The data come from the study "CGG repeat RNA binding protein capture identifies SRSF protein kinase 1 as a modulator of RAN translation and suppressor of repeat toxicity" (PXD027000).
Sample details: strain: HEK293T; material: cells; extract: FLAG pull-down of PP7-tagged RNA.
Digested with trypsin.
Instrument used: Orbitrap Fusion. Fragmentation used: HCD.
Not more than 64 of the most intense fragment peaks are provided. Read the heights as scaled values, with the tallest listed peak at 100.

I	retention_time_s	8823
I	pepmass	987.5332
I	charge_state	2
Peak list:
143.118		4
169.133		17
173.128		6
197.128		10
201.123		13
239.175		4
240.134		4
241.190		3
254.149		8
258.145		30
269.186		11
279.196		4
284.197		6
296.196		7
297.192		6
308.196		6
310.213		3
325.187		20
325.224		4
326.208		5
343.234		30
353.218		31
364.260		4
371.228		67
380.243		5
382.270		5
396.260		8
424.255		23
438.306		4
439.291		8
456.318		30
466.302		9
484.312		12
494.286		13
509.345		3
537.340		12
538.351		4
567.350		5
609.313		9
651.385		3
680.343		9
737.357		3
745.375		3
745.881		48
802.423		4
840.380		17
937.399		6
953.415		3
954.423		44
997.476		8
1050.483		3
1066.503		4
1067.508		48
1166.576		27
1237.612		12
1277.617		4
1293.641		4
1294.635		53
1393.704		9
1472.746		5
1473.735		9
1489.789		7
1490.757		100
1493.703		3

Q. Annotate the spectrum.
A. internal PV-28 at 169.133, a2 at 173.128, internal PV at 197.128, b2 at 201.123, internal SLG-18 at 240.134, internal PVG at 254.149, internal SLG at 258.145, y3 at 279.196, internal LGL at 284.197, b3-18 at 296.196, internal LPV at 310.213, internal PVGA at 325.187, a4 at 343.234, b4-18 at 353.218, b4 at 371.228, y4 at 380.243, internal PVGAV at 424.255, a5 at 456.318, b5-18 at 466.302, b5 at 484.312, y5 at 494.286, internal PVGAVI at 537.340, y6 at 609.313, y15(2+) at 745.881, y16(2+) at 802.423, y8 at 840.380, y9-17 at 937.399, y9 at 954.423, y10-17 at 1050.483, y10 at 1067.508, y11 at 1166.576, y12 at 1237.612, y13-17 at 1277.617, y13 at 1294.635, y14 at 1393.704, y15-18 at 1472.746, y15-17 at 1473.735, y15 at 1490.757

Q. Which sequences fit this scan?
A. ISLGLPVGAVINC(cam)ADNTGAK(+4) - very strong, 98%

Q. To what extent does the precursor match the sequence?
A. -1.8 ppm, based on a calculated m/z of 987.5350.

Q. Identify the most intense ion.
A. m/z 1490.757 is assigned as y15, that is, the last 15 residues (PVGAVINCADNTGAK), charge 1+.